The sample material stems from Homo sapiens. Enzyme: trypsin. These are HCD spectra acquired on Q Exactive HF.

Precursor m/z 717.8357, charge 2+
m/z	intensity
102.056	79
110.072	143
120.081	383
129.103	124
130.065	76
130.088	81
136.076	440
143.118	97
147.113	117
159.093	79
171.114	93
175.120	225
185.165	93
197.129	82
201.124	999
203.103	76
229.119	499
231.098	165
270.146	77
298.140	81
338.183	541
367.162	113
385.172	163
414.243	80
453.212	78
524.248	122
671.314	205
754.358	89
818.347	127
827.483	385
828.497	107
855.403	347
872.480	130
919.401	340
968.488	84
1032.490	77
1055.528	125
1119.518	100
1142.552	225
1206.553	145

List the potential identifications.
DISSITM(ox)FADYR (confidence 99%)

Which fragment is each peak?
175.120 y1 +R, 338.183 y2 +Y, 453.212 y3 +D, 524.248 y4 +A, 671.314 y5 +F, 818.347 y6 +M(ox), 919.401 y7 +T, 1032.490 y8 +I, 1119.518 y9 +S, 1206.553 y10 +S, 229.119 b2 +DI, 754.358 y6-CH4SO, 855.403 y7-CH4SO, 968.488 y8-CH4SO, 1142.552 y10-CH4SO, 298.140 b3-H2O, 385.172 b4-H2O, 201.124 a2, 120.081 imm(F), 136.076 imm(Y)

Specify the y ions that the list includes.
y1, y2, y3, y4, y5, y6, y7, y8, y9 and y10.

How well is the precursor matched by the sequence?
m/z (calc) = 717.8321; error = +5.0 ppm.

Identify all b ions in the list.
b2.

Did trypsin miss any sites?
No, none.